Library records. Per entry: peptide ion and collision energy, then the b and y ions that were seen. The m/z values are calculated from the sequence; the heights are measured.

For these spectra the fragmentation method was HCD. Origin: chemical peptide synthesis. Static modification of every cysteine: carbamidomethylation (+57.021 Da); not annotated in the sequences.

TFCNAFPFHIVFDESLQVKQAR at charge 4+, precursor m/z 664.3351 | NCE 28
175.119 4 y1
246.156 3 y2
249.123 18 b2
374.215 4 y3
409.154 4 b3
465.280 4 y8^2
502.310 8 y4
529.801 6 y9^2
557.306 10 y14^3
587.315 5 y10^2
594.234 3 b5
601.378 8 y5
606.328 3 y15^3
638.679 38 y16^3
660.849 15 y11^2
687.702 38 y17^3
710.383 22 y12^2
711.381 16 y18^3
729.437 6 y6
749.395 35 y19^3
766.925 16 y13^2
802.739 100 y20^3
835.455 10 y14^2
842.521 3 y7
908.989 4 y15^2
929.553 3 y8
957.515 57 y16^2
1031.049 14 y17^2
1066.568 6 y18^2
1320.691 3 y11
1419.759 3 y12

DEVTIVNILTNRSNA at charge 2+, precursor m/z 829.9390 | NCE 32
245.077 76 b2
344.145 26 b3
445.193 38 b4
447.231 7 y4
558.277 9 b5
561.274 15 y5
657.345 6 b6
662.322 45 y6
775.406 61 y7
884.472 6 b8
888.490 23 y8
1002.533 80 y9
1101.601 100 y10
1214.685 29 y11
1315.733 28 y12

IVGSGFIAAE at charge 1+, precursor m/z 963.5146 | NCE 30
148.060 6 y1
213.160 17 b2
219.098 17 y2
270.181 7 b3
290.135 11 y3
357.213 9 b4
414.235 16 b5
561.303 100 b6
674.387 22 b7
745.424 14 b8
751.362 6 y8
816.461 8 b9

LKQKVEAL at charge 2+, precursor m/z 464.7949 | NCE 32
132.102 76 y1
203.139 54 y2
242.186 34 b2
299.208 6 b5^2
332.182 6 y3
370.245 24 b3
408.253 100 y7^2
498.340 10 b4
559.345 39 y5
597.408 8 b5
687.404 90 y6
726.451 15 b6
797.488 25 b7
815.499 42 y7

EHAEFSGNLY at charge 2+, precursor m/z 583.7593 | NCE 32
182.081 59 y1
267.109 23 b2
295.165 16 y2
338.146 21 b3
467.188 26 b4
493.222 3 b9^2
614.257 28 b5
701.289 22 b6
758.310 25 b7
872.353 100 b8
985.437 18 b9

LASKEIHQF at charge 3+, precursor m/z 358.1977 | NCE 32
166.086 56 y1
185.128 22 b2
294.145 39 y2
401.216 29 y6^2
431.204 100 y3
444.732 44 y7^2
480.251 23 y8^2
529.298 27 b5
544.288 32 y4
642.382 5 b6
673.330 71 y5
779.441 6 b7
801.425 35 y6
888.457 13 y7